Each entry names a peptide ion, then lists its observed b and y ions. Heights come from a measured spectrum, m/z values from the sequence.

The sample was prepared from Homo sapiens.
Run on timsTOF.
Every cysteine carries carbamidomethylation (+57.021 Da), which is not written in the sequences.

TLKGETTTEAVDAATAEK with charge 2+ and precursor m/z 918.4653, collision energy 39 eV
276.155	175 y2;
343.234	387 b3;
347.193	378 y3;
400.255	327 b4;
448.240	447 y4;
519.277	608 y5;
529.298	861 b5;
590.314	999 y6;
630.346	962 b6;
705.341	414 y7;
731.393	686 b7;
804.410	345 y8;
832.441	253 b8;
875.447	272 y9;
961.484	239 b9;
1004.490	525 y10;
1032.521	603 b10;
1105.537	341 y11;
1131.589	226 b11;
1206.585	253 y12;
1246.616	249 b12;
1307.633	92 y13;
1317.653	336 b13;
1388.690	262 b14;
1436.675	249 y14;
1489.738	460 b15;
1493.697	493 y15;
1560.775	221 b16;
1689.818	309 b17

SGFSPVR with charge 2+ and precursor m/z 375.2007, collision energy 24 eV
274.187	430 y2;
371.240	999 y3;
458.272	666 y4;
605.341	850 y5;
662.362	579 y6

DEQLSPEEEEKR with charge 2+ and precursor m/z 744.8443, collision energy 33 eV
245.077	298 b2;
373.135	697 b3;
432.257	414 y3;
486.219	232 b4;
561.299	217 y4;
573.251	999 b5;
670.304	349 b6;
690.342	151 y5;
819.384	194 y6;
916.437	681 y7;
1003.469	593 y8;
1116.553	511 y9;
1186.475	360 b10;
1244.612	318 y10

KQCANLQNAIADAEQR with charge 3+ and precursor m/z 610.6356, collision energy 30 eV
417.191	570 b3;
432.220	517 y3;
503.257	605 y4;
602.271	526 b5;
618.284	894 y5;
689.321	999 y6;
707.358	815 y13(2+);
715.356	964 b6;
802.405	614 y7;
843.414	631 b7;
873.442	237 y8;
957.457	745 b8;
987.485	430 y9;
1028.494	508 b9

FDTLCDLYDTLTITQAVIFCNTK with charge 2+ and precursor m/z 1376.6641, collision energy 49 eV
362.203	646 y3;
364.150	478 b3;
477.234	169 b4;
522.234	353 y4;
669.302	757 y5;
752.292	426 b6;
782.387	940 y6;
865.376	507 b7;
881.455	816 y7;
952.492	999 y8;
1028.439	573 b8;
1080.551	73 y9;
1143.466	198 b9;
1181.598	338 y10;
1244.514	419 b10;
1294.682	588 y11;
1357.598	272 b11;
1458.646	198 b12;
1508.814	73 y13;
1571.730	191 b13;
1609.862	367 y14

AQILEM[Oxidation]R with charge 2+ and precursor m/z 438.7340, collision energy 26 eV
322.154	591 y2;
426.271	712 b4;
451.197	999 y3;
564.281	426 y4;
677.365	782 y5

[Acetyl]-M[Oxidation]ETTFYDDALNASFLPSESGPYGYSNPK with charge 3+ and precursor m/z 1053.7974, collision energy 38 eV
244.166	34 y2;
319.096	65 b2;
358.208	101 y3;
420.144	293 b3;
445.241	121 y4;
463.224	121 y8(2+);
491.735	60 y9(2+);
521.191	302 b4;
535.251	77 y10(2+);
599.772	116 y11(2+);
608.304	65 y5;
643.288	48 y12(2+);
665.325	110 y6;
668.260	229 b5;
691.815	999 y13(2+);
748.357	328 y14(2+);
821.891	156 y15(2+);
828.389	34 y7;
831.323	176 b6;
865.407	76 y16(2+);
900.926	107 y17(2+);
925.441	175 y8;
946.350	48 b7;
957.947	95 y18(2+);
982.463	248 y9;
1014.489	60 y19(2+);
1050.008	60 y20(2+);
1061.377	124 b8;
1069.495	135 y10;
1107.521	66 y21(2+);
1132.414	147 b9;
1165.035	119 y22(2+);
1198.537	19 y11;
1245.498	113 b10;
1246.566	192 y23(2+);
1285.570	61 y12;
1320.100	57 y24(2+);
1359.541	67 b11;
1370.624	135 y25(2+);
1382.622	407 y13;
1421.148	8 y26(2+);
1430.578	113 b12;
1485.669	61 y27(2+);
1495.706	63 y14;
1517.610	29 b13;
1642.775	58 y15

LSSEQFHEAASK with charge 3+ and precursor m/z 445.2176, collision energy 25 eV
305.182	408 y3;
376.219	432 y4;
395.198	511 y7(2+);
459.227	297 y8(2+);
505.262	440 y5;
567.265	472 y10(2+);
610.781	999 y11(2+);
642.321	511 y6;
789.389	305 y7;
917.448	365 y8;
1046.490	270 y9

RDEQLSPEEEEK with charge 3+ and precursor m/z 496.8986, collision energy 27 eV
365.180	490 b6(2+);
380.672	867 y6(2+);
401.178	78 b3;
405.198	241 y3;
424.188	327 y7(2+);
480.730	470 y8(2+);
529.237	801 b4;
534.241	354 y4;
642.321	999 b5;
663.283	257 y5;
729.353	163 b6;
760.336	645 y6;
847.368	206 y7;
960.452	237 y8